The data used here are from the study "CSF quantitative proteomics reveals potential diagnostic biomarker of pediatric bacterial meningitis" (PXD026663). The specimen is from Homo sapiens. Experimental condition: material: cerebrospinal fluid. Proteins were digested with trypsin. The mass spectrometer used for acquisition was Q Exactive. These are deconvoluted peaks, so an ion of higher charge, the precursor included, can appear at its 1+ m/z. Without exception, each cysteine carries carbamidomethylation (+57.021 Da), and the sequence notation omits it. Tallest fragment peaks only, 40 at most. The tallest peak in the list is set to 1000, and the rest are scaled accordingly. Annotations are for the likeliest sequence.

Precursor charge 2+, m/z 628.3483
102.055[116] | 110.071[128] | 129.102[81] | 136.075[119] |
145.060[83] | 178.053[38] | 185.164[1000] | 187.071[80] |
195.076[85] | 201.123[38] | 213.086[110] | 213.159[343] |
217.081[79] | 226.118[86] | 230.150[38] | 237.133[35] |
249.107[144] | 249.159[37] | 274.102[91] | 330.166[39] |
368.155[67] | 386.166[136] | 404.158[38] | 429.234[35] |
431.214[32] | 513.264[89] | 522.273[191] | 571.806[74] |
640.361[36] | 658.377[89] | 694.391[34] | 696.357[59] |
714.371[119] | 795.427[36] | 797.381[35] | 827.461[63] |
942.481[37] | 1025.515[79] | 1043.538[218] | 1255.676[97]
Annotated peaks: y2 at 249.11, y3 at 386.17, y6 at 714.37, y7 at 827.46, y8 at 942.48, y9 at 1043.54, y9^2+ at 522.27, y10^2+ at 571.81, b2 at 213.16, b4 at 429.23, y3-H2O at 368.16, y9-H2O at 1025.52, y9-H2O^2+ at 513.26, a2 at 185.16, VT internal at 201.12, TD internal at 217.08, TK internal at 230.15, VH internal at 237.13, TDL internal at 330.17, TDLT internal at 431.21, imm. E at 102.06, imm. H at 110.07
Call: LVTDLTKVHTE (99%)
Modified residues: none
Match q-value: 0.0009
Measured neutral mass: 1254.682 Da
Cleavage: one end was not made by the enzyme
Residues the ladder does not order: T6-V8, T10-E11